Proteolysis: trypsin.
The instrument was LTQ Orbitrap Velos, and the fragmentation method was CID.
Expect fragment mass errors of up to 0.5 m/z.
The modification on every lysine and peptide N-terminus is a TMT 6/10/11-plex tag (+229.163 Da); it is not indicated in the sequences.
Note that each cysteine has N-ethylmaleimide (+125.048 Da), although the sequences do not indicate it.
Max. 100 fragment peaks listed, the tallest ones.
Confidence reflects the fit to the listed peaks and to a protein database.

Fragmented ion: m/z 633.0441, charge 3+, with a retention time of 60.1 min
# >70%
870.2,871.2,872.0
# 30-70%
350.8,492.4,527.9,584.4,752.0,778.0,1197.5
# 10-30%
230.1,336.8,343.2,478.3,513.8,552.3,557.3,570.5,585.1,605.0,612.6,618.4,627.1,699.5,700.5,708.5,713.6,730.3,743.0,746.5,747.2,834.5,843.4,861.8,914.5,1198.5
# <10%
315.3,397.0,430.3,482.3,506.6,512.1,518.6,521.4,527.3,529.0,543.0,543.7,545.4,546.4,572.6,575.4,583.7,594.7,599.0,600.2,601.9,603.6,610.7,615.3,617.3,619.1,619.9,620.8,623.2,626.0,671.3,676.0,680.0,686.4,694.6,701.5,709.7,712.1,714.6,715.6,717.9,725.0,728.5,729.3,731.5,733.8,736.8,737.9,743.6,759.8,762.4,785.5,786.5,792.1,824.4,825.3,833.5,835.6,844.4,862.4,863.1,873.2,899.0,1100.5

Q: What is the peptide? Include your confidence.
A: LKPWALTFSYGR
ID confidence: 99%

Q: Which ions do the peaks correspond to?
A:
b1: 343.2
b2++: 350.8
y4: 482.3
b4++: 492.4
b5++: 527.9
b6++: 584.4
b7-H2O++: 626.0
p-H2O+++: 627.1
b8-H2O++: 699.5
b2: 700.5
b2 iso1: 701.5
b8++: 708.5
y6: 730.3
y6 iso1: 731.5
b9-H2O++: 743.0
b9++: 752.0
y11++: 778.0
b10++: 833.5
y7: 843.4
y7 iso1: 844.4
y8: 914.5
y9: 1100.5
y10: 1197.5
y10 iso1: 1198.5

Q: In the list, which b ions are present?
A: b1, b2, b4, b5, b6, b8, b9 and b10.